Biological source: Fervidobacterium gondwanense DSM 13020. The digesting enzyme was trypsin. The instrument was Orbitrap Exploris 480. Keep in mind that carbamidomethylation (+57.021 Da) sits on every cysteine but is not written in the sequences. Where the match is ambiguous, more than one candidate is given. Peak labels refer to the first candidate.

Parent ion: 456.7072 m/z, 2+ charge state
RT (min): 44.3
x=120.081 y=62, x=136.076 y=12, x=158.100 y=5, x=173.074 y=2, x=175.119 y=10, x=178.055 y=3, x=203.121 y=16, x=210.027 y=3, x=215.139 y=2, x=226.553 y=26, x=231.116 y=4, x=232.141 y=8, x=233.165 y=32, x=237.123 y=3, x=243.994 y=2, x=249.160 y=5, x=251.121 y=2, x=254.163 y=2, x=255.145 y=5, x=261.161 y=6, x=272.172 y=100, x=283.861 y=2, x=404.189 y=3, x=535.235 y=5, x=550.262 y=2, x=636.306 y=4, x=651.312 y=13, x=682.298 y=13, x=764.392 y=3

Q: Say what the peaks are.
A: 175.119 [y1], 232.141 [y2], 404.189 [y4], 535.235 [y5], 682.298 [y6], 231.116 [b2], 203.121 [a2], 120.081 [F immonium]

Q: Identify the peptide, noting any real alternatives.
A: MVFMGDGR [99%]